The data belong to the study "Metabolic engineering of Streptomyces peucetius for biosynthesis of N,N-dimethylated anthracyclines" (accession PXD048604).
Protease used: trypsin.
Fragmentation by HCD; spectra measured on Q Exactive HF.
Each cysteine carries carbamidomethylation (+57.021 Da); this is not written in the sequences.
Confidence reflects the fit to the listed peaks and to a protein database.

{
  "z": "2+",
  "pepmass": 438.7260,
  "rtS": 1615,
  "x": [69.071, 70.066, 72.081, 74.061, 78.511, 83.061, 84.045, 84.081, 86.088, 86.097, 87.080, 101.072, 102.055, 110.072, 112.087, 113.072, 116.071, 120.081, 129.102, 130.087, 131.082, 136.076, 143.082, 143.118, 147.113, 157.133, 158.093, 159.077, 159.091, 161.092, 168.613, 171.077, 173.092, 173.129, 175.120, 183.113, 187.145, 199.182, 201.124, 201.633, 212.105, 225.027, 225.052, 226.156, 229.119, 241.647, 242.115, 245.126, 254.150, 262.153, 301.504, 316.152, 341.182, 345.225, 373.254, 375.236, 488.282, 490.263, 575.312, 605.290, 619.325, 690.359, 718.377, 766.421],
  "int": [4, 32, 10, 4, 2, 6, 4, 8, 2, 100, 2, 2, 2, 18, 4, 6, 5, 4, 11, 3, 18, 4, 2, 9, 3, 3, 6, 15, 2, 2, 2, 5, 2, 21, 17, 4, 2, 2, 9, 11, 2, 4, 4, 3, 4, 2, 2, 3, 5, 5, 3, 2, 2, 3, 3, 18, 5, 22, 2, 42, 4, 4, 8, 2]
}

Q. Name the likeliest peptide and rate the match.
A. ASIDDLSR (very strong)

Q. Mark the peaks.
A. imm L/I at 86.10, imm R-NH3 at 112.09, a2 at 131.08, y1-NH3 at 158.09, b2 at 159.08, SI-CO internal at 173.13, y1 at 175.12, SI-H2O internal at 183.11, SI internal at 201.12, ID internal at 229.12, y2-NH3 at 245.13, b3-H2O at 254.15, y2 at 262.15, SID internal at 316.15, y3 at 375.24, y4 at 490.26, y5 at 605.29, y6 at 718.38

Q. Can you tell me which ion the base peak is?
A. It is imm L/I at m/z 86.097: the immonium ion of leucine or isoleucine.

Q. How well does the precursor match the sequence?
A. We calculate m/z 438.7247, so the error is +2.9 ppm.

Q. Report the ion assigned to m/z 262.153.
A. Ion: y2. m/z: 262.153. Corresponds to the last 2 residues (SR), charge 1+.

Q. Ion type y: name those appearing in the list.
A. y1, y2, y3, y4, y5 and y6.